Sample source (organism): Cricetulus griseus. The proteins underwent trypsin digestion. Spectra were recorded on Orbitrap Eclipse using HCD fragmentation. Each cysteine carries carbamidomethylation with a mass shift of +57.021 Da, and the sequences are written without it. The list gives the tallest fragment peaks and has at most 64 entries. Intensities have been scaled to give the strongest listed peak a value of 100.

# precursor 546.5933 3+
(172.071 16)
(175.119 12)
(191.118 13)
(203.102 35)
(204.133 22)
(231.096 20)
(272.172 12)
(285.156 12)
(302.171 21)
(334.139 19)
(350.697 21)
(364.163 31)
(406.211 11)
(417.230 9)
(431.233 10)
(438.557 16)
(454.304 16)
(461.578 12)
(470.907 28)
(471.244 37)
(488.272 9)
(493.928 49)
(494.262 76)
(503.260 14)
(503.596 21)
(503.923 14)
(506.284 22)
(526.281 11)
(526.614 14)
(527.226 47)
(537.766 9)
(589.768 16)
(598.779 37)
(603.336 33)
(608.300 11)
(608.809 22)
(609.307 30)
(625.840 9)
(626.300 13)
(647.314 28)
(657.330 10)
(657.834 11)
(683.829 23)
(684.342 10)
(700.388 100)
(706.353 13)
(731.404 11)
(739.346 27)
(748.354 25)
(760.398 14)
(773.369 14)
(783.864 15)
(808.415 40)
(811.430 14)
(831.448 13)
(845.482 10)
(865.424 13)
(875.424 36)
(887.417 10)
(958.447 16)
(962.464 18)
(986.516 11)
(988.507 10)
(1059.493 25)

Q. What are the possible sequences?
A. {"AAEGIHTGQFVYCGK": 0.99}

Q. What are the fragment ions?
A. 527.23 (y4), 598.78 (y10++), 364.16 (y3), 739.35 (y13-H2O++), 1059.49 (y9), 748.35 (y13++), 683.83 (y12++), 204.13 (y2), 589.77 (y10-H2O++), 958.45 (y8), 783.86 (y14++), 773.37 (y6), 865.42 (b9), 626.30 (y5)

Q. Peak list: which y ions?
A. y2, y3, y4, y5, y6, y8, y9, y10, y12, y13 and y14.

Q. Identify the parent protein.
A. Large ribosomal subunit protein uL2 (Rpl8, A0A8C2QD22), residues 78 to 92 (shared; other genes: 4).